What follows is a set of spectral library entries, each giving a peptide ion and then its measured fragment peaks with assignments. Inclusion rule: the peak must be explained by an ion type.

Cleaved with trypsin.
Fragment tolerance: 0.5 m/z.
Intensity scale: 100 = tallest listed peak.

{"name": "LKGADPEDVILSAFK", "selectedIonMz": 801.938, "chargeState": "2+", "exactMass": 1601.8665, "productMz": [452.3, 485.3, 486.3, 678.4, 745.4, 777.4, 792.9, 826.4, 1038.6, 1118.6, 1119.6, 1220.6, 1233.6, 1234.6, 1361.6, 1362.7], "height": [5, 43, 7, 9, 8, 11, 7, 6, 5, 100, 46, 5, 15, 6, 34, 12], "ann": ["y4", "b5", "b5 iso1", "y6", "y14(2+)", "y7", "p-H2O(2+)", "b8", "b10", "y10", "y10 iso1", "b12-H2O", "y11", "y11 iso1", "y13", "y13 iso1"]}
Probability correct: 0.99